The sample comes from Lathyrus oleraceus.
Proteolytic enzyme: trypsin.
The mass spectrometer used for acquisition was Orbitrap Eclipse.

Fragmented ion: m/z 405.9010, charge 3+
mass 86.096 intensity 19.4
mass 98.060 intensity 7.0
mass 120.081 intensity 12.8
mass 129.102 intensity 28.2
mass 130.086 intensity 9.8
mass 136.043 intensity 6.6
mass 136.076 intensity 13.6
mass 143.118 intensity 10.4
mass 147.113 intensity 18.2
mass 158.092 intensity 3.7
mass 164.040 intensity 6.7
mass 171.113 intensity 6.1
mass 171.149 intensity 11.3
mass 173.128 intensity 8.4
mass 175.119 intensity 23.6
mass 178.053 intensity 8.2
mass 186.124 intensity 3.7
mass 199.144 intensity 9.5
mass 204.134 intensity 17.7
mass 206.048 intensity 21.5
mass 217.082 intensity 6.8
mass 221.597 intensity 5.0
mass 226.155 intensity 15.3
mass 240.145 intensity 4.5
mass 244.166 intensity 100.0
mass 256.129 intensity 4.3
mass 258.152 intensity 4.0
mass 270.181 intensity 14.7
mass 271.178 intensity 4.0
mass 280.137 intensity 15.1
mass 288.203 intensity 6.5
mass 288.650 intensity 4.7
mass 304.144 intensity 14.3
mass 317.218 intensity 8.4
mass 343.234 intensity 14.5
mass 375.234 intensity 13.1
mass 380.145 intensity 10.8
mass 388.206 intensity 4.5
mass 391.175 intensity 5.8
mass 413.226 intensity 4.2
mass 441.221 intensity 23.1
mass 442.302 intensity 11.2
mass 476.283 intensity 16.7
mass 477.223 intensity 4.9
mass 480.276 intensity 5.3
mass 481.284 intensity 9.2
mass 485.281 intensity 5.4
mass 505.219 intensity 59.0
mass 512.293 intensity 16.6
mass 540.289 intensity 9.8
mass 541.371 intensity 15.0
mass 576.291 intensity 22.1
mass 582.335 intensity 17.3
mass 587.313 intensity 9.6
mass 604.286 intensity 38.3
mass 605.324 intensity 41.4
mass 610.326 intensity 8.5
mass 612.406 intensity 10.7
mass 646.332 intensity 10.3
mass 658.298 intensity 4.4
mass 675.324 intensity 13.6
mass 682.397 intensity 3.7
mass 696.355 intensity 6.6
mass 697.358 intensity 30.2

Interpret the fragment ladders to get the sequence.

Precursor m/z = 405.9010, charge = 3+, neutral mass = 1214.681 Da.

y-ion series, C-terminus onward, starting at 19.018 (water plus a proton):
y1 147.113: +128.095 = K
y2 244.166: +97.053 = P
y3 343.234: +99.068 = V
y4 442.302: +99.068 = V
y5 541.371: +99.069 = V
y6 612.406: +71.035 = A
From the last y ion to the whole peptide (MH+): 603.28 = a gap of unknown composition

Series: b; read from: N-terminus; start: a proton (1.007):
b2 304.144: +303.137 = a gap that fits M(+15.99) + R (order open)
b3 391.175: +87.031 = S
b4 505.219: +114.044 = N
b5 604.286: +99.067 = V
b6 675.324: +71.038 = A

Combined: <303.137>SNVAVVVPK. These steps give only the mass of each gap.

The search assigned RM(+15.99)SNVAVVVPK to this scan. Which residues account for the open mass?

RM(+15.99) weighs 303.137, for the gap of 303.137.
Peptide mass: 1214.681 Da (calculated).

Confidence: 0.99
Annotated peaks: 244.166 y2; 505.219 b4; 604.286 b5; 129.102 y1-H2O; 441.221 b4-CH4SO; 576.291 a5; 147.113 y1; 226.155 y2-H2O; 541.371 y5; 270.181 internal-VAV; 343.234 y3; 304.144 b2; 675.324 b6; 442.302 y4; 612.406 y6; 130.086 y1-NH3; 540.289 b5-CH4SO; 391.175 b3; 477.223 a4; 240.145 b2-CH4SO; 658.298 b6-NH3